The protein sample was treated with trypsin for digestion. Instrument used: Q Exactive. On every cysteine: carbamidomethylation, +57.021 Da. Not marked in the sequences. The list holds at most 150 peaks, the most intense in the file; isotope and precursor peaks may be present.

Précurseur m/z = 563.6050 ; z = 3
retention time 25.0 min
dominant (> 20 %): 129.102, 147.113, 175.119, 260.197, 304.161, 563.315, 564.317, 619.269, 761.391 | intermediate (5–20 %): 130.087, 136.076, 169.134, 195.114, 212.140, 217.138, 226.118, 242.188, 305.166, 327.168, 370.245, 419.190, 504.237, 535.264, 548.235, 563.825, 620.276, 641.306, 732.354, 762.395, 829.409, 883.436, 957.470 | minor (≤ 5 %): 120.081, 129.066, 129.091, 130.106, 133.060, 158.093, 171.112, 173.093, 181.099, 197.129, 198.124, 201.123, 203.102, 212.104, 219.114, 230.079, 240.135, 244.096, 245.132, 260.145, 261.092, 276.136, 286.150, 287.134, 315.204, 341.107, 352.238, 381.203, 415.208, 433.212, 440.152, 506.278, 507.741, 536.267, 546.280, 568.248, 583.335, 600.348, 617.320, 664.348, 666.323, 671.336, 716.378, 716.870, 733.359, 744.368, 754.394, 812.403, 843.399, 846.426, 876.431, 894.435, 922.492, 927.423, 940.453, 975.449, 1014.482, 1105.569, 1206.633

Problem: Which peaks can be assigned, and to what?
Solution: y1 +R at 175.119, y2 +E at 304.161, y3 +D at 419.190, y4 +E at 548.235, y5 +A at 619.269, y6 +I at 732.354, y8 +DQ at 975.449, b2 +KL at 242.188, b3 +Q at 370.245, b5 +TE at 600.348, b7 +ND at 829.409, b7++ at 415.208, b8 +Q at 957.470, y1-NH3 at 158.093, y2-H2O at 286.150, y2-NH3 at 287.134, y7-NH3 at 843.399, b3-H2O at 352.238, b8-NH3 at 940.453, y2 13C at 305.166, y5 13C at 620.276, y6 13C at 733.359

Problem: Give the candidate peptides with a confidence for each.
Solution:
#1 KLQTENDQIAEDER (0.90)

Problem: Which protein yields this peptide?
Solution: Vacuolar protein sorting-associated protein 11 homolog (DPMN_115148, A0A9D4KLC5), residues 770 to 783.

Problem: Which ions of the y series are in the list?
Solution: y1, y2, y3, y4, y5, y6 and y8.

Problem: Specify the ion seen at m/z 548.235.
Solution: You are looking at y4 at m/z 548.235, which corresponds to the last 4 residues (EDER), charge 1+.